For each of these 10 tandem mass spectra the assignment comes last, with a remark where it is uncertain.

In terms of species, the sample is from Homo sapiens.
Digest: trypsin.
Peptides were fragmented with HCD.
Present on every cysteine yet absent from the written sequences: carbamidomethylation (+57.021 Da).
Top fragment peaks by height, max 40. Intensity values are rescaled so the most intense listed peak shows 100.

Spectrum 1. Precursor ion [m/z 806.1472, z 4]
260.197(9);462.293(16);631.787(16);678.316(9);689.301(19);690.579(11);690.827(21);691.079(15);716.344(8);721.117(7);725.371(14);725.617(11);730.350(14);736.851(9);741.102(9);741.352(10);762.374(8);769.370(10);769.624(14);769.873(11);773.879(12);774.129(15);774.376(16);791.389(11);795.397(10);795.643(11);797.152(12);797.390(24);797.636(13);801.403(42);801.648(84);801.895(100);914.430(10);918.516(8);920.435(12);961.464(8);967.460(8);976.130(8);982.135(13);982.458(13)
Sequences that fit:
1. AHDGGRYYRADDANVVRDRDLEVDTTLK isolated at M+1: 50%
2. AHDGGRYYRADDAN(+0.98)VVRDRDLEVDTTLK: 10%
The extra dalton could be deamidation or an isotope peak.
Neutral mass: 3220.560 Da (M+1 peak)
Labelled peaks for the leading candidate: 260.197 (y2 +LK) | 462.293 (y4 +TT) | 918.516 (y8) | 631.787 (b11²⁺) | 689.301 (b12²⁺ +D) | 920.435 (b24³⁺) | 801.403 (precursor-H2O⁴⁺) | 801.648 (precursor-NH3⁴⁺) | 801.895 (precursor-NH3⁴⁺ iso1)

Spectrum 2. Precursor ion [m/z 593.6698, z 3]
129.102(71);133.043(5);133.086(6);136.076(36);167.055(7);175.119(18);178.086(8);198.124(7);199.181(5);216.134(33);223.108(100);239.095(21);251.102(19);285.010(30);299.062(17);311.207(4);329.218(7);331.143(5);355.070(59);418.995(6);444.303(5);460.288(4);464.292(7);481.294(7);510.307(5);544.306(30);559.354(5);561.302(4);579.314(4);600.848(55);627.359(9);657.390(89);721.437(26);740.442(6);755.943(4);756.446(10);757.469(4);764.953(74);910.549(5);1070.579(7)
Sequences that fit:
1. SYSKLLCGLLAERLR: 99%
Modified residues: only the fixed ones; Calculated mass: 1777.9873 Da; Protein's organism: Homo sapiens; Neutral mass: 1777.988 Da; Residues whose order the peaks leave open: S1-Y2, G8-L9, L10-E12, R13-L14
Labelled peaks: 175.119 (y1 +R) | 444.303 (y3 +RL) | 757.469 (y6 +LAE) | 464.292 (y8²⁺ +GL) | 544.306 (y9²⁺ +C) | 600.848 (y10²⁺ +L) | 657.390 (y11²⁺ +L) | 721.437 (y12²⁺ +K) | 481.294 (y12³⁺) | 764.953 (y13²⁺ +S) | 510.307 (y13³⁺) | 251.102 (b2 +SY) | 579.314 (b5 +SKL) | 627.359 (y5-NH3) | 740.442 (y6-NH3) | 910.549 (y8-NH3) | 1070.579 (y9-NH3) | 755.943 (y13-H2O²⁺) | 756.446 (y13-NH3²⁺) | 561.302 (b5-H2O) | 223.108 (a2) | 198.124 (SK-H2O internal) | 216.134 (SK internal) | 311.207 (SKL-H2O internal) | 329.218 (SKL internal) | 331.143 (LCG internal) | 133.043 (C(cam) immonium) | 136.076 (Y immonium)

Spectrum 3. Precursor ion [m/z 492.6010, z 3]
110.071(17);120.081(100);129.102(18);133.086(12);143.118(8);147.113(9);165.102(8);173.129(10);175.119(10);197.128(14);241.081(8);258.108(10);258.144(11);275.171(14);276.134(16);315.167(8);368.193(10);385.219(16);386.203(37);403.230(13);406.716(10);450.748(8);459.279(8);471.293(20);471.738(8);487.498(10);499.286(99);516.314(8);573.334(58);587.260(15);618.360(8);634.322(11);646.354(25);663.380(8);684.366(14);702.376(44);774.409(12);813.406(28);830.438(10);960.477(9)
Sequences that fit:
1. KADAIFQEGIQQK: 99%
Modified residues: none; Calculated mass: 1474.7780 Da; Protein's organism: Homo sapiens; Neutral mass: 1474.781 Da; Residues whose order the peaks leave open: K1-D3
Labelled peaks: 147.113 (y1 +K) | 275.171 (y2 +Q) | 403.230 (y3 +Q) | 516.314 (y4 +I) | 573.334 (y5 +G) | 702.376 (y6 +E) | 830.438 (y7 +Q) | 315.167 (b3 +KAD) | 386.203 (b4 +A) | 499.286 (b5 +I) | 646.354 (b6 +F) | 774.409 (b7 +Q) | 960.477 (b9 +EG) | 129.102 (y1-H2O) | 258.144 (y2-NH3) | 385.219 (y3-H2O) | 684.366 (y6-H2O) | 813.406 (y7-NH3) | 406.716 (y7-H2O²⁺) | 368.193 (b4-H2O) | 471.738 (b9-H2O²⁺) | 471.293 (a5) | 618.360 (a6) | 258.108 (QE internal) | 276.134 (FQ internal) | 120.081 (F immonium)

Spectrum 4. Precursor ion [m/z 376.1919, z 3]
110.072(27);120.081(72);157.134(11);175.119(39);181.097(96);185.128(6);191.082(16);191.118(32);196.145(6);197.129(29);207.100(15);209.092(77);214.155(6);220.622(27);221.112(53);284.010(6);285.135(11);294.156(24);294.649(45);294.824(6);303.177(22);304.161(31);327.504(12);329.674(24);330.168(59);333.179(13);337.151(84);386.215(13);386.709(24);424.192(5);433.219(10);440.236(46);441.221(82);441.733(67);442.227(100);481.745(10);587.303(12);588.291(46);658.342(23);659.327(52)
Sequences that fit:
1. EPQLAFHQ(+0.98)R: 99%
Modified residues: deamidation on Q8; Calculated mass: 1125.5567 Da; Protein's organism: Homo sapiens; Neutral mass: 1125.554 Da; Residues whose order the peaks leave open: P2-Q3
Labelled peaks: 175.119 (y1 +R) | 304.161 (y2 +Q(+0.98)) | 441.221 (y3 +H) | 221.112 (y3²⁺) | 588.291 (y4 +F) | 294.649 (y4²⁺) | 659.327 (y5 +A) | 330.168 (y5²⁺) | 386.709 (y6²⁺ +L) | 333.179 (y8³⁺ +PQ) | 424.192 (y3-NH3) | 442.227 (y7-NH3²⁺) | 209.092 (b2-H2O) | 337.151 (b3-H2O) | 157.134 (LA-CO internal) | 185.128 (LA internal) | 285.135 (FH internal) | 110.072 (H immonium) | 120.081 (F immonium)

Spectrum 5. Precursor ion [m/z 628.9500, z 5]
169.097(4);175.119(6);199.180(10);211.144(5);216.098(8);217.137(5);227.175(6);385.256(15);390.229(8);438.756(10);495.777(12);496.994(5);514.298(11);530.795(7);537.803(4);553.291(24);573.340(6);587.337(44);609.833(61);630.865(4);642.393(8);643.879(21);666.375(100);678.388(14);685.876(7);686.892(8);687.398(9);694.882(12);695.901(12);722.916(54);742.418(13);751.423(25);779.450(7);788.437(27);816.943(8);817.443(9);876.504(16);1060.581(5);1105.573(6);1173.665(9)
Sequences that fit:
1. LPAFSPLM(+15.99)PPAVISQMLLLDNPHKEPIR: 85%
Modified residues: oxidation on M8; Calculated mass: 3139.6926 Da; Protein's organism: Homo sapiens; Neutral mass: 3139.714 Da; Residues whose order the peaks leave open: L1-P2, A3-Q15, P26-I27
Labelled peaks: 175.119 (y1 +R) | 385.256 (y3 +PI) | 514.298 (y4 +E) | 642.393 (y5 +K) | 779.450 (y6 +H) | 390.229 (y6²⁺) | 876.504 (y7 +P) | 438.756 (y7²⁺) | 495.777 (y8²⁺ +N) | 1105.573 (y9 +D) | 553.291 (y9²⁺) | 609.833 (y10²⁺ +L) | 666.375 (y11²⁺ +L) | 722.916 (y12²⁺ +L) | 788.437 (y13²⁺ +M) | 211.144 (b2 +LP) | 1173.665 (b12-CH4SO) | 169.097 (PA internal) | 199.180 (LL-CO internal) | 216.098 (SQ internal) | 227.175 (LL internal)

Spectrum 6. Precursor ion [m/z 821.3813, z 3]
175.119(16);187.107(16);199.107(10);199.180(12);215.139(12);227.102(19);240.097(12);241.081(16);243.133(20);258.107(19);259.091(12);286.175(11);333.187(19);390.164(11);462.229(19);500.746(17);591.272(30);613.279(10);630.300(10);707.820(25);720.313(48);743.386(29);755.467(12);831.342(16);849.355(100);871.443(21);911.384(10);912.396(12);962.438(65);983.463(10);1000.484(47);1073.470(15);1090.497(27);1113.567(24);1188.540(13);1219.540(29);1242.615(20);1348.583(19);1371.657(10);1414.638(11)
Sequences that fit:
1. KMQQNIQELEEQLEEEESAR isolated at M+1: 90%
Modified residues: none; Calculated mass: 2460.1438 Da; Protein's organism: Homo sapiens; Neutral mass: 2461.122 Da (M+1 peak); Residues whose order the peaks leave open: K1-N5, S18-A19
Labelled peaks: 175.119 (y1 +R) | 333.187 (y3 +SA) | 462.229 (y4 +E) | 591.272 (y5 +E) | 720.313 (y6 +E) | 849.355 (y7 +E) | 962.438 (y8 +L) | 1090.497 (y9 +Q) | 1219.540 (y10 +E) | 1348.583 (y11 +E) | 630.300 (b5) | 743.386 (b6 +I) | 871.443 (b7 +Q) | 1000.484 (b8 +E) | 500.746 (b8²⁺) | 1113.567 (b9 +L) | 1242.615 (b10 +E) | 1371.657 (b11 +E) | 831.342 (y7-H2O) | 1073.470 (y9-NH3) | 613.279 (b5-NH3) | 983.463 (b8-NH3) | 215.139 (EL-CO internal) | 240.097 (QE-H2O internal) | 241.081 (EE-H2O internal) | 243.133 (EL internal) | 258.107 (QE internal) | 259.091 (EE internal)

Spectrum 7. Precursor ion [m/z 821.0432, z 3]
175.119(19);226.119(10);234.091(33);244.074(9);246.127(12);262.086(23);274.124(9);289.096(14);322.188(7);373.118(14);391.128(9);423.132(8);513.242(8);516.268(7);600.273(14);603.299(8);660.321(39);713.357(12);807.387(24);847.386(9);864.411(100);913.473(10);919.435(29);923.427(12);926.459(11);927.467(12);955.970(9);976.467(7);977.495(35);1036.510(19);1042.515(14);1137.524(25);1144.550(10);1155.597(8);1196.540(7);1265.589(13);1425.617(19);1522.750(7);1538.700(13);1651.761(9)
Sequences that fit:
1. (+43.01)-MSESGFKLLCQCLGFGSGHFR: 99%
Modified residues: carbamylation on the N-terminus; Calculated mass: 2460.1137 Da; Protein's organism: Homo sapiens; Neutral mass: 2460.108 Da; Residues whose order the peaks leave open: M1-S2, S4-L8, G18-H19
Labelled peaks: 175.119 (y1 +R) | 322.188 (y2 +F) | 516.268 (y4 +GH) | 603.299 (y5 +S) | 660.321 (y6 +G) | 807.387 (y7 +F) | 864.411 (y8 +G) | 977.495 (y9 +L) | 1137.524 (y10 +C) | 1265.589 (y11 +Q) | 1425.617 (y12 +C) | 1538.700 (y13 +L) | 262.086 (b2 +(+43.01)-MS) | 391.128 (b3 +E) | 923.427 (b8) | 1036.510 (b9 +L) | 1196.540 (b10 +C) | 847.386 (y8-NH3) | 244.074 (b2-H2O) | 373.118 (b3-H2O) | 234.091 (a2) | 246.127 (LC-CO internal) | 274.124 (LC internal) | 289.096 (CQ internal)

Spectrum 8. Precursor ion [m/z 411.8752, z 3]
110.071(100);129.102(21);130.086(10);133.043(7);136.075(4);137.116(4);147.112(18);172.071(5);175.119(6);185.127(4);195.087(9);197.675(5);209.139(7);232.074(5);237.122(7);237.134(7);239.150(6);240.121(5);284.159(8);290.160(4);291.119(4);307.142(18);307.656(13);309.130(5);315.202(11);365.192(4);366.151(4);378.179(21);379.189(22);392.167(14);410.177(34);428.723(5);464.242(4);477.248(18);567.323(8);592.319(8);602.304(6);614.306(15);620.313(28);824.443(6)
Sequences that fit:
1. HGNTPLHVACK: 99%
Modified residues: only the fixed ones; Calculated mass: 1232.6084 Da; Protein's organism: Homo sapiens; Neutral mass: 1232.604 Da; Residues whose order the peaks leave open: H1-G2, P5-L6
Labelled peaks: 147.112 (y1 +K) | 307.142 (y2 +C) | 378.179 (y3 +A) | 477.248 (y4 +V) | 614.306 (y5 +H) | 307.656 (y5²⁺) | 824.443 (y7 +PL) | 195.087 (b2 +HG) | 309.130 (b3 +N) | 410.177 (b4 +T) | 620.313 (b6 +PL) | 379.189 (b7²⁺ +H) | 428.723 (b8²⁺ +V) | 464.242 (b9²⁺ +A) | 129.102 (y1-H2O) | 130.086 (y1-NH3) | 291.119 (b3-H2O) | 392.167 (b4-H2O) | 602.304 (b6-H2O) | 592.319 (a6) | 172.071 (GN internal) | 209.139 (HV-CO internal) | 232.074 (AC internal) | 237.134 (HV internal) | 110.071 (H immonium) | 133.043 (C(cam) immonium)

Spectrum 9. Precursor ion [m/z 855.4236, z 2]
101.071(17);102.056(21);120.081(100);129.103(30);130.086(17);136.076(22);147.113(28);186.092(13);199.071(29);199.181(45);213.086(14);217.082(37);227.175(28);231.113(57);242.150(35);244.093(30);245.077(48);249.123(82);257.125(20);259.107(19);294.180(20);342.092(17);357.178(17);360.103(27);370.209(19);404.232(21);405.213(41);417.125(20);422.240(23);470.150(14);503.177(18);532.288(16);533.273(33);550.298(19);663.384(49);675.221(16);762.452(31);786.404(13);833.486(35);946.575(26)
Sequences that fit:
1. EFN(+0.98)EDGALAVLQQFK: 99%
Modified residues: deamidation on N3; Calculated mass: 1708.8308 Da; Protein's organism: Homo sapiens; Neutral mass: 1708.833 Da; Residues whose order the peaks leave open: E1-A7
Labelled peaks: 147.113 (y1 +K) | 294.180 (y2 +F) | 422.240 (y3 +Q) | 550.298 (y4 +Q) | 663.384 (y5 +L) | 762.452 (y6 +V) | 833.486 (y7 +A) | 946.575 (y8 +L) | 129.103 (y1-H2O) | 130.086 (y1-NH3) | 404.232 (y3-H2O) | 405.213 (y3-NH3) | 532.288 (y4-H2O) | 533.273 (y4-NH3) | 259.107 (b2-H2O) | 503.177 (b4-H2O) | 675.221 (b6-H2O) | 102.056 (a1) | 249.123 (a2) | 217.082 (N(+0.98)E-CO internal) | 242.150 (LQ internal) | 244.093 (DGA internal) | 245.077 (N(+0.98)E internal) | 257.125 (QQ internal) | 342.092 (N(+0.98)ED-H2O internal) | 357.178 (DGAL internal) | 360.103 (N(+0.98)ED internal) | 370.209 (LQQ internal) | 417.125 (N(+0.98)EDG internal) | 101.071 (Q immonium) | 120.081 (F immonium)

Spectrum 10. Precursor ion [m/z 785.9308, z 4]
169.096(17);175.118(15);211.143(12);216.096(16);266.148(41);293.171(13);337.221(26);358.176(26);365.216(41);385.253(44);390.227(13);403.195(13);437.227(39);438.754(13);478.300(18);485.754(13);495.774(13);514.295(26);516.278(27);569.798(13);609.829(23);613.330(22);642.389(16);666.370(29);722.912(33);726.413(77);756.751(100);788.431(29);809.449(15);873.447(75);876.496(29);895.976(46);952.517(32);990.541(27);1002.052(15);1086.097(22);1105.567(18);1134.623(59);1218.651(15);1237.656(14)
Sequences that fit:
1. LPAFSPLM(+15.99)PPAVISQMLLLDNPHKEPIR: 90%
2. PLAFSPLM(+15.99)PPAVISQMLLLDNPHKEPIR: 5%
The order of two neighbouring residues is in doubt.
Modified residues: oxidation on M8; Calculated mass: 3139.6926 Da; Protein's organism: Homo sapiens; Neutral mass: 3139.694 Da; Residues whose order the peaks leave open: L1-P2, A3-S5, P10-A11, S14-Q15, P26-I27
Labelled peaks for the leading candidate: 175.118 (y1 +R) | 385.253 (y3 +PI) | 514.295 (y4 +E) | 642.389 (y5 +K) | 390.227 (y6²⁺ +H) | 876.496 (y7 +P) | 438.754 (y7²⁺) | 990.541 (y8 +N) | 495.774 (y8²⁺) | 1105.567 (y9 +D) | 1218.651 (y10 +L) | 609.829 (y10²⁺) | 666.370 (y11²⁺ +L) | 722.912 (y12²⁺ +L) | 788.431 (y13²⁺ +M) | 895.976 (y15²⁺ +SQ) | 952.517 (y16²⁺ +I) | 1002.052 (y17²⁺ +V) | 1086.097 (y19²⁺ +PA) | 1134.623 (y20²⁺ +P) | 756.751 (y20³⁺) | 211.143 (b2 +LP) | 516.278 (b5 +AFS) | 613.330 (b6 +P) | 726.413 (b7 +L) | 873.447 (b8 +M(+15.99)) | 1237.656 (b12) | 809.449 (b8-CH4SO) | 169.096 (PA internal) | 216.096 (SQ internal) | 266.148 (PPA internal) | 358.176 (PLM(+15.99) internal) | 365.216 (PPAV internal) | 403.195 (PAFS internal) | 478.300 (PPAVI internal)